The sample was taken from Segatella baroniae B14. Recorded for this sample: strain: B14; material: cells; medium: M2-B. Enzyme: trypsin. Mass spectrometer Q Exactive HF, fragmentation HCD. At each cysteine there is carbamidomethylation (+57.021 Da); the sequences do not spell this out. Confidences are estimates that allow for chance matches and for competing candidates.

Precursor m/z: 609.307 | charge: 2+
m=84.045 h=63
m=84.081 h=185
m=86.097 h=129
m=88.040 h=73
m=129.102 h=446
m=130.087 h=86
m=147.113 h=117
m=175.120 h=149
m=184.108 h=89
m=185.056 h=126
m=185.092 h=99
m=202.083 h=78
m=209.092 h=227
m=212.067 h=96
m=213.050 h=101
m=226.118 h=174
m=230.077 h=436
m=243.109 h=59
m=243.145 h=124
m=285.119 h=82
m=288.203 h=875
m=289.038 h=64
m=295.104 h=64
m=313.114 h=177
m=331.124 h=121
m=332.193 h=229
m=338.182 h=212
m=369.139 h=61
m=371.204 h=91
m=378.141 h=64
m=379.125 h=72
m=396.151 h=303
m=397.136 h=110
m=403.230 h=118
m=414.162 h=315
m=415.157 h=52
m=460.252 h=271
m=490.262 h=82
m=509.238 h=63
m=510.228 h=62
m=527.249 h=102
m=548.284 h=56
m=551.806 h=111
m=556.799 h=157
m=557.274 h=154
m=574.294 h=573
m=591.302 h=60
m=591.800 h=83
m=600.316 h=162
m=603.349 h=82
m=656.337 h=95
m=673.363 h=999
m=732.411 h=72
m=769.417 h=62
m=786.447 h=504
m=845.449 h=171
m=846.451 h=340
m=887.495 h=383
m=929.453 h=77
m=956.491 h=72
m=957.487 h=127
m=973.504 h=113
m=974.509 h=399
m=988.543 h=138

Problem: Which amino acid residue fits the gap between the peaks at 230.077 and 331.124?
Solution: The gap comes to 101.047. The residue that fits is threonine (T), residue mass 101.048.

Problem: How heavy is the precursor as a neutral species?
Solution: 1216.599 Da, calculated as (m/z − 1.00728) × 2.

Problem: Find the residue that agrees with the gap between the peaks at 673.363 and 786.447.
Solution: The spacing comes out at 113.084. That corresponds to leucine or isoleucine (L/I), residue mass 113.084.

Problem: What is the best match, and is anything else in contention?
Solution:
- DNTTIVNGAGQK (confident, 99%)

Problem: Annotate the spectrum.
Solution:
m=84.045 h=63 [imm Q-NH3]
m=84.081 h=185 [imm K-NH3]
m=86.097 h=129 [imm L/I]
m=88.040 h=73 [a1]
m=129.102 h=446 [y1-H2O]
m=130.087 h=86 [y1-NH3]
m=147.113 h=117 [y1]
m=175.120 h=149 [?]
m=184.108 h=89 [?]
m=185.056 h=126 [?]
m=185.092 h=99 [?]
m=202.083 h=78 [a2]
m=209.092 h=227 [?]
m=212.067 h=96 [b2-H2O]
m=213.050 h=101 [b2-NH3]
m=226.118 h=174 [?]
m=230.077 h=436 [b2]
m=243.109 h=59 [internal NGA]
m=243.145 h=124 [?]
m=285.119 h=82 [?]
m=288.203 h=875 [?]
m=289.038 h=64 [?]
m=295.104 h=64 [?]
m=313.114 h=177 [b3-H2O]
m=331.124 h=121 [b3]
m=332.193 h=229 [y3]
m=338.182 h=212 [?]
m=369.139 h=61 [?]
m=371.204 h=91 [?]
m=378.141 h=64 [?]
m=379.125 h=72 [?]
m=396.151 h=303 [?]
m=397.136 h=110 [?]
m=403.230 h=118 [y4]
m=414.162 h=315 [b4-H2O]
m=415.157 h=52 [?]
m=460.252 h=271 [y5]
m=490.262 h=82 [?]
m=509.238 h=63 [?]
m=510.228 h=62 [?]
m=527.249 h=102 [b5-H2O]
m=548.284 h=56 [?]
m=551.806 h=111 [?]
m=556.799 h=157 [?]
m=557.274 h=154 [?]
m=574.294 h=573 [y6]
m=591.302 h=60 [?]
m=591.800 h=83 [?]
m=600.316 h=162 [?]
m=603.349 h=82 [?]
m=656.337 h=95 [y7-NH3]
m=673.363 h=999 [y7]
m=732.411 h=72 [?]
m=769.417 h=62 [y8-NH3]
m=786.447 h=504 [y8]
m=845.449 h=171 [?]
m=846.451 h=340 [?]
m=887.495 h=383 [y9]
m=929.453 h=77 [?]
m=956.491 h=72 [?]
m=957.487 h=127 [?]
m=973.504 h=113 [?]
m=974.509 h=399 [?]
m=988.543 h=138 [y10]

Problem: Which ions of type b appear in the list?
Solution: b2 and b3.

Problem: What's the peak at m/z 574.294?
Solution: The signal at m/z 574.294 corresponds to y6, namely the last 6 residues (NGAGQK), charge 1+.

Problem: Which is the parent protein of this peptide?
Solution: Chaperonin GroEL (groL, D8DZI6), residues 328 to 339.

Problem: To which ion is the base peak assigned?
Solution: Assignment for m/z 673.363: y7, i.e. the last 7 residues (VNGAGQK), charge 1+.